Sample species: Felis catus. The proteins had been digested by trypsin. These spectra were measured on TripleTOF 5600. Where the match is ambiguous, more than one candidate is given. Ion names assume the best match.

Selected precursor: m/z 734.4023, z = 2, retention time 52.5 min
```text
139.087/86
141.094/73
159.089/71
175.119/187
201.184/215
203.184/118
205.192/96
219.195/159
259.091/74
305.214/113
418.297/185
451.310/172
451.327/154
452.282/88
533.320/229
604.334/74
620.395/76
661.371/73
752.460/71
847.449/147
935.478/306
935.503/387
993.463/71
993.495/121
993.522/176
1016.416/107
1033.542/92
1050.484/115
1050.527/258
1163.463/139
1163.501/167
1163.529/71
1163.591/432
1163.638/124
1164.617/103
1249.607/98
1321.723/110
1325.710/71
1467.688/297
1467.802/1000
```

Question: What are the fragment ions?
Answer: 175.119 y1 +R | 935.478 y7 | 1050.527 y8 +D | 418.297 b1 +[iTRAQ8plex]-L | 533.320 b2 +D | 661.371 b4 +GA | 847.449 b5 +W | 1033.542 b6 +W | 604.334 y4-17 | 1467.802 prec | 159.089 immonium W | 305.214 whole tag

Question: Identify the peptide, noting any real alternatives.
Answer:
#1 [iTRAQ8plex]-LDGAWWFLR (99%)

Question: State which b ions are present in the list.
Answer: b1, b2, b4, b5 and b6.

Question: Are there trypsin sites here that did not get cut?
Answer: Missed sites: 0.

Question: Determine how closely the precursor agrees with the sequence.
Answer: Calculated m/z: 734.4061; error: -5.2 ppm.